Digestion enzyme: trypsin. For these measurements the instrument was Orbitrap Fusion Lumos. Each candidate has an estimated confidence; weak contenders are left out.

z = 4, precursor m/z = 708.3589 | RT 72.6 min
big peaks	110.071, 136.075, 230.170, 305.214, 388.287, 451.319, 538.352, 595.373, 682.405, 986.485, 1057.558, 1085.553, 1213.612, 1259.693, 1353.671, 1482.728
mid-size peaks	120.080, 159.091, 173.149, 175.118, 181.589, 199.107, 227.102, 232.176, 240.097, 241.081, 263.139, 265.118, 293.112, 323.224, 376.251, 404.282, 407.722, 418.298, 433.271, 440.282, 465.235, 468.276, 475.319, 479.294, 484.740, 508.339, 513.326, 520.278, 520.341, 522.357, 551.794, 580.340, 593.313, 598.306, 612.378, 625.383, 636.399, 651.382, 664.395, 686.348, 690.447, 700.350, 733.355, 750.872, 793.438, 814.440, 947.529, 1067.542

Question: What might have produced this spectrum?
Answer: (+304.21)-VAHSDDGVQWTVYEEQGSSK(+304.21)
Confidence: 0.99
Next best: none

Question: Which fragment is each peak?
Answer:
- 110.071: H immonium
- 136.075: Y immonium
- 159.091: W immonium
- 263.139: VY internal
- 265.118: YE-CO internal
- 293.112: YE internal
- 305.214: whole tag
- 404.282: b_1
- 407.722: b_5^2+
- 451.319: y_1
- 465.235: b_6^2+
- 475.319: b_2
- 484.740: b_7-H2O^2+
- 520.341: y_2-H2O
- 538.352: y_2
- 598.306: b_9-H2O^2+
- 612.378: b_3
- 625.383: y_3
- 664.395: y_4-H2O
- 682.405: y_4
- 700.350: b_10^2+
- 750.872: b_11^2+
- 793.438: y_5-NH3
- 814.440: b_5
- 986.485: b_7
- 1057.558: a_8
- 1067.542: b_8-H2O
- 1085.553: b_8
- 1213.612: b_9
- 1482.728: b_11-H2O

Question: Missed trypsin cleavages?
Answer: No missed cleavages.